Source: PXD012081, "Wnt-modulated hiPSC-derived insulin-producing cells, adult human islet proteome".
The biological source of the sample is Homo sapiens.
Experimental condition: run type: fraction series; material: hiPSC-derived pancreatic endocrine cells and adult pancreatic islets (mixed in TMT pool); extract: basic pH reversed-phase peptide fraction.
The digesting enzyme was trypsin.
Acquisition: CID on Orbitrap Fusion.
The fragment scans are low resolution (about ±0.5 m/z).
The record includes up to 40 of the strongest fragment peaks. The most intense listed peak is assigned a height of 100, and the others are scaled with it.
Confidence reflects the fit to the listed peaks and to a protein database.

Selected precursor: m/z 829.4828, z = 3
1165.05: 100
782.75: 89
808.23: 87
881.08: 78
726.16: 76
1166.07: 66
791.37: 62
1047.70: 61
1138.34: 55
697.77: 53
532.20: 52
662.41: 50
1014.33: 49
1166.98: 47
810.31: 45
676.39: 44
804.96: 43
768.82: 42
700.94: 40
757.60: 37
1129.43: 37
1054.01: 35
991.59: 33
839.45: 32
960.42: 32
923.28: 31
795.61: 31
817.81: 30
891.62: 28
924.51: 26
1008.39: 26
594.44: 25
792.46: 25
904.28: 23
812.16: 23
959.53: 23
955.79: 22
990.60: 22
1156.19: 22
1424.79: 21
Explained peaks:
* 594.44 = y3 +SMK[TMT6plex]
* 810.31 = y5 +SE
* 923.28 = y6 +L
* 1424.79 = y11
* 891.62 = y12^2+ +K[TMT6plex]
* 955.79 = y13^2+ +Q
* 1047.70 = y15^2+ +LA
* 697.77 = b8^2+
* 726.16 = b9^2+ +G
* 782.75 = b10^2+ +I
* 839.45 = b11^2+ +L
* 990.60 = b14^2+ +SES
Best candidate: [TMT6plex]-YLAQK[TMT6plex]PYAGILSESMK[TMT6plex]
Probability correct: 0.99
Monoisotopic mass: 2485.4223 Da; Mass error: +1.7 ppm; Intensity explained: 29%; Cleavages seen: 10 of 15; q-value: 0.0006; Protein match: Ectopic P granules protein 5 homolog (EPG5, Q9HCE0); Location: 930-945; Taxon: Homo sapiens; Precursor neutral mass: 2485.427 Da; Residues the ladder does not order: L2-A3, P6-A8, S12-E13, M15-K16